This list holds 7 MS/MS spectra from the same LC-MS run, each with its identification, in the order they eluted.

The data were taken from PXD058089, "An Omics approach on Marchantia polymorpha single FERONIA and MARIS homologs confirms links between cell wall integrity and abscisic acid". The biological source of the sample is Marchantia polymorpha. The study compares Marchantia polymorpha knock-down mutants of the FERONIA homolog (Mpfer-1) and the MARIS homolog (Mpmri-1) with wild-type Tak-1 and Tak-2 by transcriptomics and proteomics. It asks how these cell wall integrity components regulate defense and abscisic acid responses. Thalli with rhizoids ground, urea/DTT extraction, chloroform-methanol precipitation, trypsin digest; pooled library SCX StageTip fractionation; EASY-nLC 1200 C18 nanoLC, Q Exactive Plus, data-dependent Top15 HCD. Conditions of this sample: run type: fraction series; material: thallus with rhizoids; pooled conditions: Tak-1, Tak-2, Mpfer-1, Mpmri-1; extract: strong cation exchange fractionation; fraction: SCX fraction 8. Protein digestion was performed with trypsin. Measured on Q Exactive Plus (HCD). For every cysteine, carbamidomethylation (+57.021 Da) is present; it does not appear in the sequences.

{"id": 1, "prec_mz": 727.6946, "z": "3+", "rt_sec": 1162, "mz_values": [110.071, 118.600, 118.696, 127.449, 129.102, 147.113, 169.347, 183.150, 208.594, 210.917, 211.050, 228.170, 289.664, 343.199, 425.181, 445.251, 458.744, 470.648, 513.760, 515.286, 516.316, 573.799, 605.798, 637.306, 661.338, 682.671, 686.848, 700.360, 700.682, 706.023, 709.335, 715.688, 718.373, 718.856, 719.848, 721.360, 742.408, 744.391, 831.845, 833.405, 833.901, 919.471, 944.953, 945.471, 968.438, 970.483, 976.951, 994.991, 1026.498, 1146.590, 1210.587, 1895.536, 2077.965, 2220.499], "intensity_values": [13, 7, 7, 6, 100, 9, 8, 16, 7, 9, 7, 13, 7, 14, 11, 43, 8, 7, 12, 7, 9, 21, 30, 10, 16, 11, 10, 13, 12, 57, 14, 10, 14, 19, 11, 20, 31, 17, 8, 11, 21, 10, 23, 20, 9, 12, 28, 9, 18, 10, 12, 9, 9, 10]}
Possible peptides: {"KVDTAGTAPEPSHM(+15.99)PESGPKK selected as M+1": 0.85, "KVDTAGTAPEPSH(+15.99)MPESGPKK selected as M+1": 0.05}
Peak identities under the best match:
imm H: 110.07
y1-H2O: 129.10
y1: 147.11
b2: 228.17
b3: 343.20
y9++: 513.76
b5: 515.29
y5: 516.32
y11-CH4SO++: 573.80
y11++: 605.80
b13-H2O++: 637.31
y13-CH4SO++: 686.85
parent-CH4SO+++: 706.02
y13++: 718.86
b14++: 719.85
parent-H2O+++: 721.36
y7: 742.41
b8: 744.39
y16++: 833.41
y16++ isotope: 833.90
y19-CH4SO++: 944.95
y19-NH3++: 968.44
b10: 970.48
y19++: 976.95
y9: 1026.50
y11-CH4SO: 1146.59
y11: 1210.59

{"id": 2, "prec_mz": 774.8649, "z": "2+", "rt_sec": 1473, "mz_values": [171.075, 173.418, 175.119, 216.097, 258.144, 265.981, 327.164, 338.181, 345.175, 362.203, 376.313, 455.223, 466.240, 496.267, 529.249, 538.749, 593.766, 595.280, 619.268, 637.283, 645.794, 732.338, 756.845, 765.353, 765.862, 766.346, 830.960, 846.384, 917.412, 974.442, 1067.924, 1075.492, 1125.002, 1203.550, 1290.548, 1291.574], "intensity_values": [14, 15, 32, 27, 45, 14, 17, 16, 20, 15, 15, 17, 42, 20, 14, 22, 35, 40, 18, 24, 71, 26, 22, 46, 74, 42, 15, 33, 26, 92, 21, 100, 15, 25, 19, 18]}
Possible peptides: {"SGLSQTGANHEGAYR selected as M+1": 0.99}
Peak identities:
y1: 175.12
int SQ: 216.10
b3: 258.14
b4-H2O: 327.16
y2: 338.18
b4: 345.18
b5-H2O: 455.22
y4: 466.24
y10-H2O++: 529.25
y11-NH3++: 593.77
y5: 595.28
y12-NH3++: 637.28
y12++: 645.79
y6: 732.34
parent-H2O++: 765.35
y7: 846.38
y8: 917.41
y9: 974.44
y10: 1075.49
y11: 1203.55

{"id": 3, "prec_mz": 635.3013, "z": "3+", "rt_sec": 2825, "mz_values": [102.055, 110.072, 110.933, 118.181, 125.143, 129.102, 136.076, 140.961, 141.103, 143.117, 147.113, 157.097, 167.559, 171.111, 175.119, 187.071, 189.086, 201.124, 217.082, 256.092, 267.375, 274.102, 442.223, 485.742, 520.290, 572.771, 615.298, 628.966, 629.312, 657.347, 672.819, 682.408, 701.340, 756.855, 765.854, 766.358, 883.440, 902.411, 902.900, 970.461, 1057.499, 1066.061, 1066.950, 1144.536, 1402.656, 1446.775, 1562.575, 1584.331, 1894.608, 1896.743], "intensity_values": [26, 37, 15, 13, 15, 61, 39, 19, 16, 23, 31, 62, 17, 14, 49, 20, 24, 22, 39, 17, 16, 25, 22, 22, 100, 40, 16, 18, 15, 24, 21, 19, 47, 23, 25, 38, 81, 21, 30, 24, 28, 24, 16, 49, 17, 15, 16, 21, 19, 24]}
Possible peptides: {"VGSEEGSISSSPEHPTFR selected as M+1": 0.99}
Peak identities:
imm E: 102.06
imm H: 110.07
a2: 129.10
b2: 157.10
y1: 175.12
int EG: 187.07
int SE-CO: 189.09
int SI: 201.12
int SE: 217.08
int GSE-H2O: 256.09
int GSE: 274.10
y7++: 442.22
y8++: 485.74
y4: 520.29
y10++: 572.77
parent-H2O+++: 628.97
y11++: 629.31
y5: 657.35
y12++: 672.82
y13++: 701.34
y14-H2O++: 756.86
y14++: 765.85
y14++ isotope: 766.36
y7: 883.44
y17++: 902.41
y8: 970.46
y9: 1057.50
y10: 1144.54

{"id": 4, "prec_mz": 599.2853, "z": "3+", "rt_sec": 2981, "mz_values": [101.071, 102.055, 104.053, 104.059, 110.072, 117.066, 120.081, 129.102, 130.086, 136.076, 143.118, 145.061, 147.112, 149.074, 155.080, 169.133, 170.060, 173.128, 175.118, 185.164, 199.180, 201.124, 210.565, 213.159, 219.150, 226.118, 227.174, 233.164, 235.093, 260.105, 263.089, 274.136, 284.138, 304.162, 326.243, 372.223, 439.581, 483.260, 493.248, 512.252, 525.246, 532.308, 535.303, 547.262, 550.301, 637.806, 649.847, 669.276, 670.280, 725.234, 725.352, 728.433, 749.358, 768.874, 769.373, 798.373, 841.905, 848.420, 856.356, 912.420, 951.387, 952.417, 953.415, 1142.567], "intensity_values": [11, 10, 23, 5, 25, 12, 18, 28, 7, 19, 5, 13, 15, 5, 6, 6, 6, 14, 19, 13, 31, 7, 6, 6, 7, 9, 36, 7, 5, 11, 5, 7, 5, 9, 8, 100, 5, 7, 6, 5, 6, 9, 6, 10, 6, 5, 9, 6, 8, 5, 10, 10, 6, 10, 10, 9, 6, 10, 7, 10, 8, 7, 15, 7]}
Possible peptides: {"SGNSSSLLHYTTPQM(+15.99)R selected as M+1": 0.90}
Peak identities:
imm Q: 101.07
imm M: 104.05
imm H: 110.07
a2: 117.07
imm Y: 136.08
b2: 145.06
y1: 175.12
y4++: 274.14
y8-CH4SO++: 493.25
y8++: 525.25
y4: 547.26
y12++: 725.35
y6: 749.36
y13++: 768.87
y13++ isotope: 769.37
y7-CH4SO: 848.42
y7: 912.42

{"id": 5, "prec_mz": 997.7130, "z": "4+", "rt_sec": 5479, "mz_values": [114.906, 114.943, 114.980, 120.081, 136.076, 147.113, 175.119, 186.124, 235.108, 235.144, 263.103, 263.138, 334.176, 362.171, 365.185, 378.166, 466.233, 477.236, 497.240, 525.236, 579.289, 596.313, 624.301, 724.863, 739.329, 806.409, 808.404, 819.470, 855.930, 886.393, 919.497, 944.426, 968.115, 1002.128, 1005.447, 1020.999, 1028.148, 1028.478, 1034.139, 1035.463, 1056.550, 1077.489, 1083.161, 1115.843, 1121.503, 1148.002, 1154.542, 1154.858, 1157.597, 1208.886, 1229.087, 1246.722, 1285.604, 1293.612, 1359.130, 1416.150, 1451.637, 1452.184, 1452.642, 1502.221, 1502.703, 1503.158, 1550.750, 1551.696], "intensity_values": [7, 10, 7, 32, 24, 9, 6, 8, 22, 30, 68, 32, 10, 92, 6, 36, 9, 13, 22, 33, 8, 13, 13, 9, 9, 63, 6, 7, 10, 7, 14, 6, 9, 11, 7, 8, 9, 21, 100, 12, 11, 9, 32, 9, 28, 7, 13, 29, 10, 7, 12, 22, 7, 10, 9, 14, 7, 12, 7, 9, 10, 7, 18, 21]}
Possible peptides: {"FDVYVDFPTANMESDVDKSDYVGSFTHLPSGVTSMK selected as M+2": 0.98}
Peak identities:
imm F: 120.08
imm Y: 136.08
y1: 147.11
a2: 235.11
int VY-CO: 235.14
b2: 263.10
int VY: 263.14
a3: 334.18
b3: 362.17
y3: 365.19
int DVY: 378.17
y4: 466.23
int DVYV: 477.24
a4: 497.24
b4: 525.24
b5: 624.30
y14++: 724.86
b6: 739.33
y8: 806.41
y16++: 855.93
b7: 886.39
y9: 919.50
y26+++: 944.43
y27+++: 968.12
y19++: 1021.00
y29+++: 1034.14
y10: 1056.55
y30+++: 1083.16
y31+++: 1121.50
y32+++: 1154.54
y11: 1157.60
y33+++: 1208.89
y23++: 1229.09
y24++: 1293.61
y25++: 1359.13
y26++: 1416.15

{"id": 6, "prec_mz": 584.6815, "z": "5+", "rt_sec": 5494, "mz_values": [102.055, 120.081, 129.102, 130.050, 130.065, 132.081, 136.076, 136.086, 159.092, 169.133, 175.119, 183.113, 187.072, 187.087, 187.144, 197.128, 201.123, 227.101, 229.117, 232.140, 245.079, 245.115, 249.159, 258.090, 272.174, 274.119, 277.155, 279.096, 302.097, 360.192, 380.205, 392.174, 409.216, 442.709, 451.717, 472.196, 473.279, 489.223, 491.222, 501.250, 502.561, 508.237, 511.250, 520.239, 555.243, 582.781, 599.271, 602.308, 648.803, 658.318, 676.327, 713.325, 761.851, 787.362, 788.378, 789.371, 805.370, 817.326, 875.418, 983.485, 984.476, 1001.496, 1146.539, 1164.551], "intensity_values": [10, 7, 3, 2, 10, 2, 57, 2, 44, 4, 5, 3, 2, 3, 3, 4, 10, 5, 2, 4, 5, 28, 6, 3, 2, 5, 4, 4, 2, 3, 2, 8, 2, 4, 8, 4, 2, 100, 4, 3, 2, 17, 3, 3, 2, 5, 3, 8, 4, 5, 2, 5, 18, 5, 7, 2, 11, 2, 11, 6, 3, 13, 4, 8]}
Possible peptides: {"EGVKDFEPVYLYDEGSTISWIPCGR selected as M+2": 0.99}
Peak identities:
a1: 102.06
imm F: 120.08
imm Y: 136.08
imm W: 159.09
int PV-CO: 169.13
y1: 175.12
int IS-H2O: 183.11
b2: 187.07
int PV: 197.13
int IS: 201.12
int EP: 227.10
y2: 232.14
int DE: 245.08
y4++: 245.12
int YL-CO: 249.16
int PC: 258.09
int SW: 274.12
int YL: 277.16
int YD: 279.10
int DEG: 302.10
int PVY: 360.19
y3: 392.17
b8-H2O++: 442.71
b8++: 451.72
y4-NH3: 472.20
int PVYL: 473.28
y4: 489.22
b9++: 501.25
b5-H2O: 511.25
int KDFE: 520.24
int YLYD: 555.24
b10++: 582.78
y5: 602.31
b6-H2O: 658.32
b6: 676.33
b7-H2O: 787.36
y6: 788.38
b7: 805.37
y7: 875.42
b9-H2O: 983.49
b9-NH3: 984.48
b9: 1001.50
b10-H2O: 1146.54
b10: 1164.55

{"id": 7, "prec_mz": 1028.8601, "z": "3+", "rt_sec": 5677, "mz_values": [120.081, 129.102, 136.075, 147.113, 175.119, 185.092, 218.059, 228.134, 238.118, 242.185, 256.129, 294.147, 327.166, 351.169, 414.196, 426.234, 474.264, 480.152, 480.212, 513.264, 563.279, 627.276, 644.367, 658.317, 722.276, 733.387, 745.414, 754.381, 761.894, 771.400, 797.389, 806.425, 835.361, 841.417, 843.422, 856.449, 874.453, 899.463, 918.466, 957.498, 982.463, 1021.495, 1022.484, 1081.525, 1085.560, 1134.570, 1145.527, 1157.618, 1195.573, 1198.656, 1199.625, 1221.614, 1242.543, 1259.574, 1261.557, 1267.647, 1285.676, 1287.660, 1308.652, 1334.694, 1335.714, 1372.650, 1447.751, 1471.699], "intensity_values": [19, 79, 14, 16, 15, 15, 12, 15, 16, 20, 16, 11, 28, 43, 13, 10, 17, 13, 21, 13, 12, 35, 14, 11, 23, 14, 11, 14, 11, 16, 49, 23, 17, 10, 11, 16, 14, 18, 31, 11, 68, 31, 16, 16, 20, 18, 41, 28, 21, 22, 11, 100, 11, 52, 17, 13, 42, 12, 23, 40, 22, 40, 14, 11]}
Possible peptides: {"GELKPFGNLELSPSAAVLNYGQGLFEGM(+15.99)K selected as M+2": 0.99}
Peak identities:
imm F: 120.08
y1-H2O: 129.10
imm Y: 136.08
y1: 147.11
int SP: 185.09
int NL: 228.13
int PSA-H2O: 238.12
int LK: 242.19
int PSA: 256.13
y2: 294.15
int PSAA: 327.17
y3: 351.17
int GNLE: 414.20
int PSAAV: 426.23
y4: 480.21
y5-CH4SO: 563.28
y5: 627.28
int PFGNLE: 658.32
y7-CH4SO: 733.39
b15-H2O++: 761.89
y7: 797.39
b16++: 806.43
b8: 843.42
y9-CH4SO: 918.47
y9: 982.46
y10-CH4SO: 1081.53
b10: 1085.56
b22-H2O++: 1134.57
y10: 1145.53
y11-CH4SO: 1195.57
b11: 1198.66
y11-NH3: 1242.54
y11: 1259.57
b12-H2O: 1267.65
b12: 1285.68
y12-CH4SO: 1308.65
y12: 1372.65
y13: 1471.70